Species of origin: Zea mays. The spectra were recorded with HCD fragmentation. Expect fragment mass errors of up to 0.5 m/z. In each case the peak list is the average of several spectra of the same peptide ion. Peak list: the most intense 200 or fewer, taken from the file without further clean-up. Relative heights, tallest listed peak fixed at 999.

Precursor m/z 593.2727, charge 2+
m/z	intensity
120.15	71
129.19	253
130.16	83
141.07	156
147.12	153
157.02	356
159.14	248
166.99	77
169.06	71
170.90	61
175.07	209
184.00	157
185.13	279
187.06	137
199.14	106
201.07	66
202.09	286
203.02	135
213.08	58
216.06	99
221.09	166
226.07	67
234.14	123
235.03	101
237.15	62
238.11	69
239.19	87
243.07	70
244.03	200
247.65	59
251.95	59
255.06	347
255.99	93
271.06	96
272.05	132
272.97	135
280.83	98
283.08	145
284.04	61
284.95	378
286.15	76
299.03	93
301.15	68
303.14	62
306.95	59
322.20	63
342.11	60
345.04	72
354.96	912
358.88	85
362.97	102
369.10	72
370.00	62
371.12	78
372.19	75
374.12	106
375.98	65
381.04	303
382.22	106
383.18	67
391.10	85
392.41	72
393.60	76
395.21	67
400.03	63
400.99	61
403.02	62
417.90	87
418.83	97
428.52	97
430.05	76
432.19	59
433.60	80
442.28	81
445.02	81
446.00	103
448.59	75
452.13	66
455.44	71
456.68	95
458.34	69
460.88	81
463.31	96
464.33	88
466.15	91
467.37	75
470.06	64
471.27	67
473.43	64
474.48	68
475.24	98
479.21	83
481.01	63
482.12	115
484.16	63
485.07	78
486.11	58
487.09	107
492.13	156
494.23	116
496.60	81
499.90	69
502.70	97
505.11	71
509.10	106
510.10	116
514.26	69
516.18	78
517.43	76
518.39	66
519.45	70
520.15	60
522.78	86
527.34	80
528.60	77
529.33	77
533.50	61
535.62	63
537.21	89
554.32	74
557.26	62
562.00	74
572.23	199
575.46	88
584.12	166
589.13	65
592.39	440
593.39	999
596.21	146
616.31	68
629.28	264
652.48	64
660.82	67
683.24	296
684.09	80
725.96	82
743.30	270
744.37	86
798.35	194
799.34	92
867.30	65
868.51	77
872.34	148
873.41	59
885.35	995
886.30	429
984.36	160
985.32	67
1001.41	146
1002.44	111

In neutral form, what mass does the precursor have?
1184.531 Da = 2 × (m/z − 1.00728).

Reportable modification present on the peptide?
No, nothing to report.

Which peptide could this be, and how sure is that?
GGSVSDSSQFSK
Estimated confidence: 0.99

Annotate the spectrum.
y1 147.12, b3-H2O 184.00, b3 202.09, y2-H2O 216.06, y2 234.14, b4-H2O 283.08, b4 301.15, y3 381.04, y3+i 382.22, b6-H2O 485.07, y4 509.10, p-H2O²⁺ 584.12, y5 596.21, y6 683.24, y6+i 684.09, y7 798.35, y7+i 799.34, y8-H2O 867.30, y8 885.35, y8+i 886.30, y9 984.36, y9+i 985.32